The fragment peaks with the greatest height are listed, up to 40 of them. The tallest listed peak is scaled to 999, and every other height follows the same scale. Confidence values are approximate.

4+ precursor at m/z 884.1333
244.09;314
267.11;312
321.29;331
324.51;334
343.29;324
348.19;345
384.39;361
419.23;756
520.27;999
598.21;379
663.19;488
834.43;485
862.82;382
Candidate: SSSSGSHQDSATSEGDRSVC(+57.02)SQSSSNSSQVTAGSGK [tentative]
Annotated peaks:
244.09;314 b3-18
267.11;312 ?
321.29;331 ?
324.51;334 ?
343.29;324 ?
348.19;345 y4
384.39;361 ?
419.23;756 y5
520.27;999 y6
598.21;379 ?
663.19;488 ?
834.43;485 y9
862.82;382 ?

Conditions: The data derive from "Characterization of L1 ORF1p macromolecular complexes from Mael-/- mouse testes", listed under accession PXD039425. Sample: Mus musculus. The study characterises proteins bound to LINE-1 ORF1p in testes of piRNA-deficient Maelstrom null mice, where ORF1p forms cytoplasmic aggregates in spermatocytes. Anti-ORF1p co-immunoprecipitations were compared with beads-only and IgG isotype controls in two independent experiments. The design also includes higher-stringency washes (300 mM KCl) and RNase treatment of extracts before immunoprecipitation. The sample: strain: C57BL/6; material: testis extract; genotype: Mael knockout; time: 3 months of age; treatment: anti-ORF1p immunoprecipitation; rnase treatment: none. Protease used: trypsin. Measured on Q Exactive (HCD).